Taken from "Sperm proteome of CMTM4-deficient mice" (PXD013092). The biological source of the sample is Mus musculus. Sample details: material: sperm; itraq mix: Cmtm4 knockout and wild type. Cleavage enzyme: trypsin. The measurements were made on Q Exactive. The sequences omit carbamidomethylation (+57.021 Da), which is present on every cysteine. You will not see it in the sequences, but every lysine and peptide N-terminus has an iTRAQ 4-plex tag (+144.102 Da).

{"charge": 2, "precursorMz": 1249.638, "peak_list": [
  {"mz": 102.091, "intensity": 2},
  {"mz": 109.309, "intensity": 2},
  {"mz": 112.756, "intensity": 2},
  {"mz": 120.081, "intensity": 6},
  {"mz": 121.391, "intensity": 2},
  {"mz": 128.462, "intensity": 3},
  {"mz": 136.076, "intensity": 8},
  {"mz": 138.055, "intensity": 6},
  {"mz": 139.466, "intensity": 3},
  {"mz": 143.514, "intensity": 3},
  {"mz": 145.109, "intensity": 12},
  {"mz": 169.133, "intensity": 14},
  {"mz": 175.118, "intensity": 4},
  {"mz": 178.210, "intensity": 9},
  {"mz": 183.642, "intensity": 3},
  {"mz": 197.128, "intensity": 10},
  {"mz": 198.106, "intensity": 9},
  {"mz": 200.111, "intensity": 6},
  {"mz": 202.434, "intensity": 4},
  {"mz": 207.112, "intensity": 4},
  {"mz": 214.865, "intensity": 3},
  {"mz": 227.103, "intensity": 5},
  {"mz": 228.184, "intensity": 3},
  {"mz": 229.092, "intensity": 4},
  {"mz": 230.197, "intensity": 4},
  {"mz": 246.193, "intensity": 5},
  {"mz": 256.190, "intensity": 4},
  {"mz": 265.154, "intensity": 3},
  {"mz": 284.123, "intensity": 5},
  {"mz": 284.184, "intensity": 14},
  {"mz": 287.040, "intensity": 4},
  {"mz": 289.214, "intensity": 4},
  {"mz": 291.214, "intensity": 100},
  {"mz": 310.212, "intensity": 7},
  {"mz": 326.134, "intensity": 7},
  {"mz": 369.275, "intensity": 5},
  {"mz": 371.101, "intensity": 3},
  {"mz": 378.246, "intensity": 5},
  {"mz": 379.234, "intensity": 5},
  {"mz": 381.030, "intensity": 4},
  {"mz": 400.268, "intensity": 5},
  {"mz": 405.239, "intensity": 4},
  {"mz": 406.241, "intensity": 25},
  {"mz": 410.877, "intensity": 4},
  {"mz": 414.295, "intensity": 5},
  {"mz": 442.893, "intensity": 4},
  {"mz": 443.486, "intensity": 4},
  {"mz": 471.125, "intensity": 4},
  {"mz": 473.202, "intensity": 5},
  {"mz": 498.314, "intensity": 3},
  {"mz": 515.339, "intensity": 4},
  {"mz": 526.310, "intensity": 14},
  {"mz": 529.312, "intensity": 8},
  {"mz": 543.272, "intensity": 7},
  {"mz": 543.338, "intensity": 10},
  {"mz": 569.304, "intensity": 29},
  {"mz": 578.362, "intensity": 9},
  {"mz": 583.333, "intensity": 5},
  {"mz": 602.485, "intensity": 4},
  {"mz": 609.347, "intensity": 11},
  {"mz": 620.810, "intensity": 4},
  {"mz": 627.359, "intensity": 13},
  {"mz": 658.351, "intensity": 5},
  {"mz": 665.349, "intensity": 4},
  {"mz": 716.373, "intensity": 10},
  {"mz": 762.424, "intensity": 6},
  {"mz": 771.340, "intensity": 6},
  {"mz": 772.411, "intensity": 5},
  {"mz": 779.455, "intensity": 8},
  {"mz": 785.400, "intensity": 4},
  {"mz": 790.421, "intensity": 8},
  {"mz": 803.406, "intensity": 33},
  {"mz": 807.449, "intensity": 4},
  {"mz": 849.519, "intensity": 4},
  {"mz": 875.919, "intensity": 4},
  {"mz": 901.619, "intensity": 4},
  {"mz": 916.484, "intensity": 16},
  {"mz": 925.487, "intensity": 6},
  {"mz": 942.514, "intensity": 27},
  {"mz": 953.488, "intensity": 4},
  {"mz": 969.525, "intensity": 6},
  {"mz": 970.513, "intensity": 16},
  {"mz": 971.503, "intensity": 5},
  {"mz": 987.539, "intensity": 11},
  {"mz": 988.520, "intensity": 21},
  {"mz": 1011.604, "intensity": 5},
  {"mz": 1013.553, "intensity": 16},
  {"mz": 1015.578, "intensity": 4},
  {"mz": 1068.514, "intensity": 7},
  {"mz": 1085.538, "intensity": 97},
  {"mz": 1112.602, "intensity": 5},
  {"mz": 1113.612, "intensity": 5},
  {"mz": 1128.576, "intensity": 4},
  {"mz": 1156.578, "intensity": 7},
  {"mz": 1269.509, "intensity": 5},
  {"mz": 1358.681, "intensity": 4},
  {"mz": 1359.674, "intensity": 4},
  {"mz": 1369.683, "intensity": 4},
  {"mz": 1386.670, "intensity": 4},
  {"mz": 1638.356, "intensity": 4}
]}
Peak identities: 291.214 -> y1 +K, 406.241 -> y2 +D, 569.304 -> y3 +Y, 716.373 -> y4 +F, 803.406 -> y5 +S, 916.484 -> y6 +I, 1112.602 -> y8 +PV, 414.295 -> b2 +RL, 543.338 -> b3 +E, 807.449 -> b5 +TY, 970.513 -> b6 +Y, 1085.538 -> b7 +N(deam), 1156.578 -> b8 +A, 1386.670 -> b10 +TE, 785.400 -> y5-H2O, 526.310 -> b3-NH3, 627.359 -> b4-NH3, 790.421 -> b5-NH3, 953.488 -> b6-NH3, 1068.514 -> b7-NH3, 515.339 -> a3, 779.455 -> a5, 942.514 -> a6, 1128.576 -> a8, 169.133 -> PV-CO internal, 197.128 -> PV internal, 227.103 -> EP internal, 310.212 -> PVI internal, 120.081 -> imm. F, 136.076 -> imm. Y, 145.109 -> intact tag, 1113.612 -> y8 iso1
Suggested sequence: RLETYYN(deam)ATEPVISFYDK (0.99)
PTMs: deamidation on N7; Formula: C110[13C]6H172N24[15N]2O35; Intensity explained: 59%; Backbone bonds with an ion: 13 of 17; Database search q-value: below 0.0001; Source protein: Adenylate kinase isoenzyme 1 (Ak1, Q9R0Y5); Position in protein: 149-166; Precursor neutral mass: 2497.261 Da; Order not fixed by the main ion series: R1-L2, T4-Y5, T9-E10, P11-V12